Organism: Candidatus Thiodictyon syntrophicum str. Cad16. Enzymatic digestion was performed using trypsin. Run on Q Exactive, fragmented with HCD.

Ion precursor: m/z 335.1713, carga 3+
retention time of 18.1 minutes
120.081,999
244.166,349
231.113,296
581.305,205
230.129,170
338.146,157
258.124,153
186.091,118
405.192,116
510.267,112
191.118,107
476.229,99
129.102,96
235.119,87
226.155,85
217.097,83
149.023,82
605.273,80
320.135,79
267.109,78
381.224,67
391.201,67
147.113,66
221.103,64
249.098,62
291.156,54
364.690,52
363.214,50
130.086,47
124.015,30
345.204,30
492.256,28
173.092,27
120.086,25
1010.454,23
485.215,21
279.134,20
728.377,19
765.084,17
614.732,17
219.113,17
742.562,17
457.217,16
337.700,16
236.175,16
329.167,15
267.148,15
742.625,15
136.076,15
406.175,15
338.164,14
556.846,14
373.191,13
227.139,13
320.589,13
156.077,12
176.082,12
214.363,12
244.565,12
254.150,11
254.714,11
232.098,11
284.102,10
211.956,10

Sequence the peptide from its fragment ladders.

With m/z 335.1713 and charge 3+, the precursor has a neutral mass of 1002.492 Da.

Beginning at water plus a proton (19.018), read the y ions from the C-terminus:
y1 147.113: +128.095 = K
y2 244.166: +97.053 = P
y3 381.224: +137.058 = H
y4 510.267: +129.043 = E
y5 581.305: +71.038 = A
y6 728.377: +147.072 = F
Step from the last y ion to MH+: 275.12 = a gap (could be F + Q, or K + M(+15.99), in either order)

Together the steps give (275.12 Da)FAEHPK, with each open stretch written as its mass.

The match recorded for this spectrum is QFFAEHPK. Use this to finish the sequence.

QF weighs 275.127, for the gap of 275.12.
The peptide's calculated mass is 1002.492 Da.

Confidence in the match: almost certain, 99%
Annotation:
mz,ion
120.081,immonium F
244.166,y2
581.305,y5
338.146,int. AEH
258.124,b2-H2O
405.192,b3-H2O
510.267,y4
191.118,y3 2+
476.229,b4-H2O
129.102,y1-H2O
235.119,int. HP
226.155,y2-H2O
605.273,b5-H2O
320.135,int. AEH-H2O
267.109,int. EH
381.224,y3
147.113,y1
249.098,int. EH-H2O
291.156,y5 2+
364.690,y6 2+
363.214,y3-H2O
130.086,y1-NH3
492.256,y4-H2O
485.215,int. FAEH
728.377,y6
219.113,int. FA
329.167,precursor-H2O 3+
406.175,b3-NH3
227.139,y2-NH3